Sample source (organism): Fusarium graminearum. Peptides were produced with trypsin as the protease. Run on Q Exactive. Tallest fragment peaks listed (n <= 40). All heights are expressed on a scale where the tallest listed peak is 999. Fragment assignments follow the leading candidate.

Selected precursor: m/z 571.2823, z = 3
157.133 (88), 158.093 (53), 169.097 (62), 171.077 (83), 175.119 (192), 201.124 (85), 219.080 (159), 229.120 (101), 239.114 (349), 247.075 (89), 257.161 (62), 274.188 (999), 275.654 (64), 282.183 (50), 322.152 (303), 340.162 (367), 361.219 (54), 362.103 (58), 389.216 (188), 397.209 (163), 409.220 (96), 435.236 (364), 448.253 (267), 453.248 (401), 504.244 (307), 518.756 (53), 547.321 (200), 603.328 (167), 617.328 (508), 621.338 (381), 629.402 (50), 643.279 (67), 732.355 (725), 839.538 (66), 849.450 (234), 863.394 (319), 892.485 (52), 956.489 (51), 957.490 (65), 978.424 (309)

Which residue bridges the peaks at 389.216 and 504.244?
With a residue mass of 115.027, aspartate (D) matches the gap of 115.028.

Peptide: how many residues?
Residue count: 15.

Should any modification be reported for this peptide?
No modification to report.

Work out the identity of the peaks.
mz,ion
175.119,y1 +R
274.188,y2 +V
389.216,y3 +D
504.244,y4 +D
617.328,y5 +L
732.355,y6 +D
863.394,y7 +M
978.424,y8 +D
239.114,b2 +TH
340.162,b3 +T
453.248,b4 +I
275.654,b5^2 +P
621.338,b6 +A
849.450,b8 +LD
158.093,y1-17
257.161,y2-17
322.152,b3-18
435.236,b4-18
603.328,b6-18
169.097,internal-PA
201.124,internal-LD-28
219.080,internal-DM-28
229.120,internal-LD
247.075,internal-DM
282.183,internal-IPA
362.103,internal-DMD
397.209,internal-PALD
643.279,internal-PALDMD

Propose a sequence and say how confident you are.
THTIPALDMDLDDVR (prob. 99%)